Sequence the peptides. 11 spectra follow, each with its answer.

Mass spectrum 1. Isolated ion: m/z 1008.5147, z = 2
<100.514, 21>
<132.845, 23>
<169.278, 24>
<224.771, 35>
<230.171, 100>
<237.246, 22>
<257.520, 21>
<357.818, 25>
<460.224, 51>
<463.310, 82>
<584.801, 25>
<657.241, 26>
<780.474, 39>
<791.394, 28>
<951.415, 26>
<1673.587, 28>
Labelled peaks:
tag ion	230.171
y2	463.310
b2	460.224
y5	780.474
b5	791.394
b6	951.415
Assignment: [+229.1629]-DDMTVC[+57.0215]VADFGLSK[+229.1629]
Probability correct: 0.90
Molecular formula: C81[13C]8H144N18[15N]2O28S2
Monoisotopic mass: 2015.0109 Da
Explained intensity: 57%
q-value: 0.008

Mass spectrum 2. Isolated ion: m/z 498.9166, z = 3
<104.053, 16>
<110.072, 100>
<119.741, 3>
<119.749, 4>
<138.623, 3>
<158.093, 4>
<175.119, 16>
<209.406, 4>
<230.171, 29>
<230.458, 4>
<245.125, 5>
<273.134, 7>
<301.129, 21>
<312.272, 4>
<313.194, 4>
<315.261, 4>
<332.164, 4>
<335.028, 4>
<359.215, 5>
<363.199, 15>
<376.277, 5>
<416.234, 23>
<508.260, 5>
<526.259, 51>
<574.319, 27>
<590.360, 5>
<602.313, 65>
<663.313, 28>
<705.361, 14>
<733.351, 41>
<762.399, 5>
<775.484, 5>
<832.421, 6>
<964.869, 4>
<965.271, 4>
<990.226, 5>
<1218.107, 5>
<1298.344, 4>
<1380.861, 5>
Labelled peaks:
immonium H	110.072
b3	602.313
y4	526.259
b4	733.351
tag ion	230.171
y5	663.313
a3	574.319
b2	416.234
internal HY	301.129
y1	175.119
immonium M	104.053
y3	363.199
a4	705.361
internal HY-CO	273.134
b5	832.421
b1	359.215
y2-NH3	245.125
y5^2+	332.164
y1-NH3	158.093
Assignment: [+229.1629]-EGWMVHYTSR
Probability correct: 0.99
Molecular formula: C64[13C]4H100N17[15N]O18S
Monoisotopic mass: 1493.7288 Da
Explained intensity: 85%
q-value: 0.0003

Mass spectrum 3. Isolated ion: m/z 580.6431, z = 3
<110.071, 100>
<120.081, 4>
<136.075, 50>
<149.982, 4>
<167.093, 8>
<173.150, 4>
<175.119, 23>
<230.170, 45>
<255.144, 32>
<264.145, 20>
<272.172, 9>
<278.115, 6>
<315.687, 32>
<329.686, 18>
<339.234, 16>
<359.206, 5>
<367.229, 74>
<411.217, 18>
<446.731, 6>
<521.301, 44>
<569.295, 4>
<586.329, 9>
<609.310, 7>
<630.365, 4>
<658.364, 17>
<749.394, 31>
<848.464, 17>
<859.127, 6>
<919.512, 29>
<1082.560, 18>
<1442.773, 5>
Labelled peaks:
immonium H	110.071
b1	367.229
immonium Y	136.075
tag ion	230.170
b3	521.301
y2-NH3	255.144
y6	749.394
y8	919.512
y1	175.119
y9	1082.560
b4^2+	329.686
b5^2+	411.217
y7	848.464
b4	658.364
a1	339.234
y5	586.329
y2	272.172
internal YN	278.115
b6^2+	446.731
y3	359.206
a4	630.365
Assignment: [+229.1629]-HPGHYAVYNLSPR
Probability correct: 0.99
Molecular formula: C77[13C]4H119N22[15N]O20
Monoisotopic mass: 1738.9106 Da
Explained intensity: 86%
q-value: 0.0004

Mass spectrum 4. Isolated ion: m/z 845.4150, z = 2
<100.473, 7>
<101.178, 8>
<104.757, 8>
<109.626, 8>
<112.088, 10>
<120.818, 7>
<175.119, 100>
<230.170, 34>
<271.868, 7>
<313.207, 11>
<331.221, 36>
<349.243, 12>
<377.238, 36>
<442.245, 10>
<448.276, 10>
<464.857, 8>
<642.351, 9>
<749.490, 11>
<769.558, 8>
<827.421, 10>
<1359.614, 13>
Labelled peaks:
y1	175.119
b1	377.238
y2	331.221
tag ion	230.170
b13	1359.614
a1	349.243
y2-H2O	313.207
immonium R-NH3	112.088
b2	448.276
b4	642.351
Assignment: [+229.1629]-FAGHSEAGGGSGDRR
Probability correct: 0.90
Molecular formula: C66[13C]4H109N24[15N]O24
Monoisotopic mass: 1688.8182 Da
Explained intensity: 75%
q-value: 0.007

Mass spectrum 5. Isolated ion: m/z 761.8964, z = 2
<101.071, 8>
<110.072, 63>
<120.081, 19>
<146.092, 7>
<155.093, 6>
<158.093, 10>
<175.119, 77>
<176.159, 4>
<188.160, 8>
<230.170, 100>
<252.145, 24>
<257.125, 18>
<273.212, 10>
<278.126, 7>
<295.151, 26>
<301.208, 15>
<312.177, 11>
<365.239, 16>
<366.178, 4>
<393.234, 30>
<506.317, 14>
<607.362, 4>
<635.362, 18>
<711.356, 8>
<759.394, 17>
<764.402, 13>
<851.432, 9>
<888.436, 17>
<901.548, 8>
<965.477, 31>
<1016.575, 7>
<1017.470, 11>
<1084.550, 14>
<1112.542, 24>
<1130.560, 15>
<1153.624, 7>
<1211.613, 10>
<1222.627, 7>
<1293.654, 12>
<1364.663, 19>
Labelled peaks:
tag ion	230.170
y1	175.119
immonium H	110.072
b6	965.477
b1	393.234
y2-NH3	295.151
b7	1112.542
immonium F	120.081
b3	635.362
y7	888.436
y6	759.394
a1	365.239
y9	1130.560
a7	1084.550
b2	506.317
b4	764.402
y2	312.177
y8	1017.470
y1-NH3	158.093
b8	1211.613
b5	851.432
a3	607.362
Assignment: [+229.1629]-YLEESNFVHR
Probability correct: 0.99
Molecular formula: C66[13C]4H104N17[15N]O20
Monoisotopic mass: 1521.7779 Da
Explained intensity: 76%
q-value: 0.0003

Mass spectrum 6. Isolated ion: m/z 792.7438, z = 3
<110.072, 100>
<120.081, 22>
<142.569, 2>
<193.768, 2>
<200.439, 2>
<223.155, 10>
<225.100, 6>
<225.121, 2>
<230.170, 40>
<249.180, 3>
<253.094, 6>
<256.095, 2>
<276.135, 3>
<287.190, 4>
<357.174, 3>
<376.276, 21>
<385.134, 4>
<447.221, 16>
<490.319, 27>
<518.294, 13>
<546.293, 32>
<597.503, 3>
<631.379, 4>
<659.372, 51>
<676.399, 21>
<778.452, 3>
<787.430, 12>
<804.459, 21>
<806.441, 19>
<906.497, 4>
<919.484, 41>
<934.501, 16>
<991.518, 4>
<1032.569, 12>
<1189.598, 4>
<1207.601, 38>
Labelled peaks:
immonium H	110.072
b4	659.372
y5	919.484
tag ion	230.170
b9	1207.601
b3	546.293
y2	490.319
immonium F	120.081
y1	376.276
y3	676.399
y4	804.459
b5	806.441
b6	934.501
b2	447.221
a3	518.294
y4-NH3	787.430
y6	1032.569
internal DH	253.094
internal DH-CO	225.100
b7	991.518
a4	631.379
b9-H2O	1189.598
b1	287.190
a5	778.452
internal FQ	276.135
Assignment: [+229.1629]-GC[+57.0215]VIFQGTDHIDQWNK[+229.1629]
Probability correct: 0.99
Molecular formula: C100[13C]8H164N26[15N]2O30S
Monoisotopic mass: 2375.2098 Da
Explained intensity: 93%
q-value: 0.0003

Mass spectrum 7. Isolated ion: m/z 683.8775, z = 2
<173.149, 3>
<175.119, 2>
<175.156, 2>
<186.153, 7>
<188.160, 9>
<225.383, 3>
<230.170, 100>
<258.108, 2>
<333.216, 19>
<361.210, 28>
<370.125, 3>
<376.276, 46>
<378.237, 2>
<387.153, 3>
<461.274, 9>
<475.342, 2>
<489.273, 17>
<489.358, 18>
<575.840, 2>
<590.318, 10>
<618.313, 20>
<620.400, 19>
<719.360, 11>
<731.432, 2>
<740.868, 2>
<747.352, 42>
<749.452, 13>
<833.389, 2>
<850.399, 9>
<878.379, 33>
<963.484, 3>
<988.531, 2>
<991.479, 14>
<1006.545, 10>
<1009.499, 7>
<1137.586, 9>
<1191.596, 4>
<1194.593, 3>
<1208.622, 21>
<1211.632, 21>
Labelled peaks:
tag ion	230.170
y1	376.276
b4	747.352
b1	361.210
b3	618.313
a1	333.216
y3	620.400
y2	489.358
b2	489.273
b6	991.479
y4	749.452
a4	719.360
y6	1006.545
a3	590.318
a2	461.274
a6	963.484
internal QEE	387.153
y6-H2O	988.531
y4-H2O	731.432
internal QE	258.108
Assignment: [+229.1629]-MQEEMIK[+229.1629]
Probability correct: 0.99
Molecular formula: C53[13C]8H105N11[15N]2O17S2
Monoisotopic mass: 1365.7402 Da
Explained intensity: 73%
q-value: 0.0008

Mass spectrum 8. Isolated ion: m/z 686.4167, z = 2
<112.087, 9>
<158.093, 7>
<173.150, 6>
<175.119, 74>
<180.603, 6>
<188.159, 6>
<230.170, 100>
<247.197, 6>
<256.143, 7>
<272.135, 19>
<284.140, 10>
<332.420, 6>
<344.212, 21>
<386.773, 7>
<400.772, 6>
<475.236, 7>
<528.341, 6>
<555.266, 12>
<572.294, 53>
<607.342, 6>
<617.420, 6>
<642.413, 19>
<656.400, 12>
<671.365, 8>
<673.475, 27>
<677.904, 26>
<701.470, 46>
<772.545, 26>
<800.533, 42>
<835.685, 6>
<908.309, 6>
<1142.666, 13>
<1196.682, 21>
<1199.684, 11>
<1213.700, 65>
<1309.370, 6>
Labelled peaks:
tag ion	230.170
y1	175.119
y4	572.294
b2	701.470
b3	800.533
a2	673.475
a3	772.545
p-NH3^2+	677.904
b1	344.212
y2-NH3	272.135
y4-NH3	555.266
internal PW	284.140
immonium R-NH3	112.087
y5	671.365
y3	475.236
y1-NH3	158.093
internal PW-CO	256.143
Assignment: [+229.1629]-NK[+229.1629]VPWNR
Probability correct: 0.95
Molecular formula: C57[13C]8H104N16[15N]2O14
Monoisotopic mass: 1370.8188 Da
Explained intensity: 69%
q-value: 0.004

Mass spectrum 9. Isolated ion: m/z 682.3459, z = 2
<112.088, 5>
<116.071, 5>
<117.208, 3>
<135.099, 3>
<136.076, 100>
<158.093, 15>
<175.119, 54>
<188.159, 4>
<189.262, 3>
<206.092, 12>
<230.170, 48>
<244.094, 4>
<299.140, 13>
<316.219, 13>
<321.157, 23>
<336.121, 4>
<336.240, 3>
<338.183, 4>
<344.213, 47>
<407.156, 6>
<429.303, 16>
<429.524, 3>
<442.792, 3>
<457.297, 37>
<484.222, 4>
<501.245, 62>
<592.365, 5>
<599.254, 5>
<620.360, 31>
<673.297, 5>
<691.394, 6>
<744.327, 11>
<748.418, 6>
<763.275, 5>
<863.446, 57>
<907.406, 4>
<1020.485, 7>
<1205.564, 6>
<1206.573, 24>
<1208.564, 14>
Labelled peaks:
immonium Y	136.076
y3	501.245
b6	863.446
y1	175.119
tag ion	230.170
b1	344.213
b2	457.297
b3	620.360
y2-NH3	321.157
a2	429.303
y1-NH3	158.093
a1	316.219
y6	744.327
y8	1020.485
b4	691.394
internal YAGD	407.156
b5	748.418
immonium R-NH3	112.088
y5	673.297
a3	592.365
y3-NH3	484.222
internal AGD	244.094
y2	338.183
internal GDY	336.121
Assignment: [+229.1629]-NLYAGDYYR
Probability correct: 0.99
Molecular formula: C60[13C]4H91N14[15N]O18
Monoisotopic mass: 1362.6771 Da
Explained intensity: 84%
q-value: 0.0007

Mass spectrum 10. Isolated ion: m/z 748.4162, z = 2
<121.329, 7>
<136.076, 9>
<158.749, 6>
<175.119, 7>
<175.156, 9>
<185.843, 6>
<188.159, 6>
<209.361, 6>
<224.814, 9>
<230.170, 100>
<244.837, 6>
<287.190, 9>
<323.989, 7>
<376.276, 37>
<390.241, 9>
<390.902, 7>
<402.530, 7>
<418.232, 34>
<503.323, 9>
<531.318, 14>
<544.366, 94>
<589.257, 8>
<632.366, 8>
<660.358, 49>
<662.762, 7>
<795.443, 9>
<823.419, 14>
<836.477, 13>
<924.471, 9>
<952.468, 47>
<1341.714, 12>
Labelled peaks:
tag ion	230.170
y3	544.366
b4	660.358
b6	952.468
y1	376.276
b2	418.232
b3	531.318
b5	823.419
y5	836.477
b1	287.190
a6	924.471
a2	390.241
a3	503.323
immonium Y	136.076
a4	632.366
Assignment: [+229.1629]-GMLEYEPAK[+229.1629]
Probability correct: 0.99
Molecular formula: C62[13C]8H112N12[15N]2O19S
Monoisotopic mass: 1494.8158 Da
Explained intensity: 79%
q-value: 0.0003

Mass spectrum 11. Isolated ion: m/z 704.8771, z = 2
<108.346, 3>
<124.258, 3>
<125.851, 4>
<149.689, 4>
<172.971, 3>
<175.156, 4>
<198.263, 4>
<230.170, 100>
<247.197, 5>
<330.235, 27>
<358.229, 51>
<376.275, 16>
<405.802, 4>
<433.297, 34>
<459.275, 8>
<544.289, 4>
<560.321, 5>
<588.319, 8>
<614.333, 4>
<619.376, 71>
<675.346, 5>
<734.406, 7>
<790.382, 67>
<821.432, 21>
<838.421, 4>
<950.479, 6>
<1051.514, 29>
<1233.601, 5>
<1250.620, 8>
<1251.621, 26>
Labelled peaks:
tag ion	230.170
y3	619.376
b5	790.382
b1	358.229
y2	433.297
y7	1051.514
a1	330.235
y5	821.432
y1	376.275
b2	459.275
b3	588.319
y4	734.406
y6	950.479
a3	560.321
b4	675.346
Assignment: [+229.1629]-QTESDWGK[+229.1629]
Probability correct: 0.99
Molecular formula: C56[13C]8H99N13[15N]2O20
Monoisotopic mass: 1407.7400 Da
Explained intensity: 84%
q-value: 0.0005

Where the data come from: Sample from Homo sapiens. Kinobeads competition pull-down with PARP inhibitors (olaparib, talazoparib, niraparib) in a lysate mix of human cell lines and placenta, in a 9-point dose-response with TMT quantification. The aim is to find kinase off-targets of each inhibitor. The proteins had been digested by trypsin.